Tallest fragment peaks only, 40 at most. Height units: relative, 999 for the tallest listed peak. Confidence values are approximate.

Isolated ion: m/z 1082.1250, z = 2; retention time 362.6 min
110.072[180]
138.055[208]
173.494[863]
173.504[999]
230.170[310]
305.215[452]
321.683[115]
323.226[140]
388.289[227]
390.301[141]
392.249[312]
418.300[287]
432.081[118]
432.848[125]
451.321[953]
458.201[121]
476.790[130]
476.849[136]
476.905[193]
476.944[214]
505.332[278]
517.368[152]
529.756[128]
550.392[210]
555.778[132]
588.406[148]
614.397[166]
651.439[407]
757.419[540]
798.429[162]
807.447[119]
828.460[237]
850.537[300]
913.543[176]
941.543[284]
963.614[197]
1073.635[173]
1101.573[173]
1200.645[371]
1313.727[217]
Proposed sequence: [TMTpro]-SLHDALC[Carbamidomethyl]VLAQTVK[TMTpro] (confidence 0.99)
Modifications: a TMTpro tag on the N-terminus, carbamidomethylation on C7 and a TMTpro tag on K14
Precursor mass error: -1.1 ppm
Matched intensity: 53%
Bonds covered: 11 of 13
Protein: T-complex protein 1 subunit beta (Cct2, P80314)
Organism: Mus musculus
Stretches of unproven order: H3-D4, A10-Q11
Fragment matches: y1 at 451.321; y2 at 550.392; y3 at 651.439; y5 at 850.537; y6 at 963.614; b1 at 392.249; b2 at 505.332; b4 at 757.419; b5 at 828.460; b6 at 941.543; b7 at 1101.573; b8 at 1200.645; b9 at 1313.727; b12^2 at 807.447; b12-H2O^2 at 798.429; a3 at 614.397; a6 at 913.543; imm H at 110.072; cleaved tag at 305.215

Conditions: Species: Mus musculus. The enzyme used for digestion was trypsin. Fragmentation: HCD; instrument: Orbitrap Fusion.